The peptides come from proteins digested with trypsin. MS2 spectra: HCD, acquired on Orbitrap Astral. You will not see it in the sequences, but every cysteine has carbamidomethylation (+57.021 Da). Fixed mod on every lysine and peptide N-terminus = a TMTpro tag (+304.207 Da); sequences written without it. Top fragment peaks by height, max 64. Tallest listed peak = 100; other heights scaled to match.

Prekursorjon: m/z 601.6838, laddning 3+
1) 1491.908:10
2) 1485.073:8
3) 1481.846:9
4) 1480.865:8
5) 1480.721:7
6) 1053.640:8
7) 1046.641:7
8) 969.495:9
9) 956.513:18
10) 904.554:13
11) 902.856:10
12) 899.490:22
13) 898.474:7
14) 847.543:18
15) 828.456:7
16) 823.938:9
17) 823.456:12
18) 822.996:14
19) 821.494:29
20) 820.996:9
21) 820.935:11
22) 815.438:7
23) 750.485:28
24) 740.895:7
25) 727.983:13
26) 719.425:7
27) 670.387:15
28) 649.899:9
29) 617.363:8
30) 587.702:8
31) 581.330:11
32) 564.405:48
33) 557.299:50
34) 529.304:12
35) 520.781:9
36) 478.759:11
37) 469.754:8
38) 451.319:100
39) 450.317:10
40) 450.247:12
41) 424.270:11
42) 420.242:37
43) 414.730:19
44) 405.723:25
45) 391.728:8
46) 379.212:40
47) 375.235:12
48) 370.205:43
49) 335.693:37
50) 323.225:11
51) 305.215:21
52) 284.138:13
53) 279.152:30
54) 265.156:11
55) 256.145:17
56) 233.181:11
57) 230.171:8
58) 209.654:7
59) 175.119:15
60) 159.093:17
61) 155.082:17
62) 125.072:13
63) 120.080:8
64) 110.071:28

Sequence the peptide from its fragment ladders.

The 3+ precursor ion, m/z 601.6838, has neutral mass 1802.030 Da.

The y ions, taken from the C-terminus, build up from water plus a proton (19.018):
y1 451.319: +432.301 = K(+304.21)
y2 564.405: +113.086 = L/I
y3 750.485: +186.080 = W
y4 847.543: +97.058 = P
y5 904.554: +57.011 = G
y7 1046.641: +142.087 = tentatively A + A
Interval from the last y ion to the full peptide (MH+): 756.40 = a gap (residues unknown)

b series (read from the N-terminus; start 1.007, a proton):
b1 420.242: +419.235 = D with the terminal +304.21
b2 557.299: +137.057 = H
b3 670.387: +113.088 = L/I
b5 828.456: +158.069 = a gap that fits A + S, or G + T (order open)
b6 899.490: +71.034 = A
b7 956.513: +57.023 = G

b 670.387 plus y 1046.641 differs from the neutral mass plus two protons by 87.02 = S
b 828.456 plus y 1046.641 differs from the neutral mass plus two protons by 71.05 = A

The peptide that matches is DHISAAGPWLK, with a calculated mass of 1802.034 Da. The mass differences alone cannot distinguish L from I.

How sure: very high, 99%
Assignments: 451.32 y1, 557.30 b2, 564.41 y2, 370.21 b4-H2O^2, 379.21 b4^2, 420.24 b1, 335.69 b3^2, 279.15 b2^2, 110.07 imm. H, 750.49 y3, 405.72 b5-H2O^2, 899.49 b6, 305.22 tag ion, 414.73 b5^2, 847.54 y4, 956.51 b7, 155.08 internal GP, 159.09 imm. W, 256.15 internal PW-CO, 670.39 b3, 904.55 y5, 284.14 internal PW, 450.25 b6^2, 529.30 a2, 478.76 b7^2, 424.27 y4^2, 469.75 b7-H2O^2, 828.46 b5, 1046.64 y7